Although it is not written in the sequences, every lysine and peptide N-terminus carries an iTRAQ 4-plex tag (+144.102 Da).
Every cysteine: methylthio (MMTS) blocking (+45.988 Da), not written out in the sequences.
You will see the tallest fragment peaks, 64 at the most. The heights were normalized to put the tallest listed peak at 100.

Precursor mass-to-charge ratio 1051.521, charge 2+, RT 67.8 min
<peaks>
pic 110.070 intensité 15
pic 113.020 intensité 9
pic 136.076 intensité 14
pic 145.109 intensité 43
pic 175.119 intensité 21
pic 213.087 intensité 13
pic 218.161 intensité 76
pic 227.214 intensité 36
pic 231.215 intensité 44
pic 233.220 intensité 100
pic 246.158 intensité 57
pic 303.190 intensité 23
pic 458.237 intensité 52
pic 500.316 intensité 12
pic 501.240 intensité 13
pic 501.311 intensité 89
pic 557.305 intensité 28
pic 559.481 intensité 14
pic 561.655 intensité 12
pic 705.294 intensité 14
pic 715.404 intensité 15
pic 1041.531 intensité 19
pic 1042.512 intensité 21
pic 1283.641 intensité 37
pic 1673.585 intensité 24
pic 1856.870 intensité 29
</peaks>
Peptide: TPDVFDNQYYVDLVNR [99%]
Formula: C92[13C]3H140N23[15N]O30 | Share of listed intensity explained: 62% | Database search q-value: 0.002 | Organism: Triticum aestivum | Neutral mass: 2101.027 Da | Stretches of unproven order: P2-D3, F5-D6, N7-Q8, V11-D12, L13-N15
Annotated peaks:
<peaks>
pic 110.070 intensité 15 ?
pic 113.020 intensité 9 ?
pic 136.076 intensité 14 immonium Y
pic 145.109 intensité 43 intact tag
pic 175.119 intensité 21 y1
pic 213.087 intensité 13 PD internal
pic 218.161 intensité 76 a1
pic 227.214 intensité 36 ?
pic 231.215 intensité 44 ?
pic 233.220 intensité 100 ?
pic 246.158 intensité 57 b1
pic 303.190 intensité 23 ?
pic 458.237 intensité 52 b3
pic 500.316 intensité 12 ?
pic 501.240 intensité 13 ?
pic 501.311 intensité 89 y4
pic 557.305 intensité 28 b4
pic 559.481 intensité 14 ?
pic 561.655 intensité 12 ?
pic 705.294 intensité 14 ?
pic 715.404 intensité 15 y6
pic 1041.531 intensité 19 y8
pic 1042.512 intensité 21 precursor-H2O++
pic 1283.641 intensité 37 y10
pic 1673.585 intensité 24 ?
pic 1856.870 intensité 29 y15
</peaks>

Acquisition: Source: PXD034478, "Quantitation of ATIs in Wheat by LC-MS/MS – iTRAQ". Organisms in this study: Triticum aestivum and Triticum turgidum subsp. durum. The sample: material: wholemeal flour (grain); extract: total extractable protein (50% 1-propanol, Tris-HCl, DTT), tryptic peptides; itraq mix: control cultivar (114, 116) and ATI-silenced line (115, 117). The sample was digested using trypsin. Tandem mass spectra were obtained on Q Exactive HF.